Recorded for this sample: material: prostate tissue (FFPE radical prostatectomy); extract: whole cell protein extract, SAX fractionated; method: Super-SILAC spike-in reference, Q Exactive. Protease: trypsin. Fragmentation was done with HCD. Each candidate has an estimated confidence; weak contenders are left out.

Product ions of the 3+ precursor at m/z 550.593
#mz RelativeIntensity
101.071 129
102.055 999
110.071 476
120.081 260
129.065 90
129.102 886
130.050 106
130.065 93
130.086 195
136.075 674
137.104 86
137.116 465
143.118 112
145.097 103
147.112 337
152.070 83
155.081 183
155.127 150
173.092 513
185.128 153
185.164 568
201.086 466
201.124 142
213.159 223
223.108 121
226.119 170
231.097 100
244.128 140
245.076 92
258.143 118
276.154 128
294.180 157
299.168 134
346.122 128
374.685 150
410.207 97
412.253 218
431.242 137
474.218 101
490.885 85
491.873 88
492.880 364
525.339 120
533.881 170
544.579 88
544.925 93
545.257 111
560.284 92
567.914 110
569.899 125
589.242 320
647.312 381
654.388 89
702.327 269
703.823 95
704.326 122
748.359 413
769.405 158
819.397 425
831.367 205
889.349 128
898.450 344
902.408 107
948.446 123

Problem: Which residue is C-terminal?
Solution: K, lysine.

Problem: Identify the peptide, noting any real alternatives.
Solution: N(+0.98)KTEDLEATSEHFK (prob. 99%)

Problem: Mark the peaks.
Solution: 102.055: immonium E, 110.071: immonium H, 120.081: immonium F, 129.102: y1-H2O, 130.086: y1-NH3, 147.112: y1, 173.092: b3++, 226.119: b2-H2O, 244.128: b2, 294.180: y2, 346.122: int TED, 374.685: y6++, 410.207: y7++, 431.242: y3, 474.218: b4, 560.284: y4, 589.242: b5, 647.312: y5, 702.327: b6, 703.823: y12++, 704.326: y12++ iso1, 748.359: y6, 819.397: y7, 831.367: b7, 902.408: b8, 948.446: y8

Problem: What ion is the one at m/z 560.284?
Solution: Peak at m/z 560.284, assigned y4: the last 4 residues (EHFK), charge 1+.

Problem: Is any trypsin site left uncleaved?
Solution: No cut occurred after K2, so the count is 1.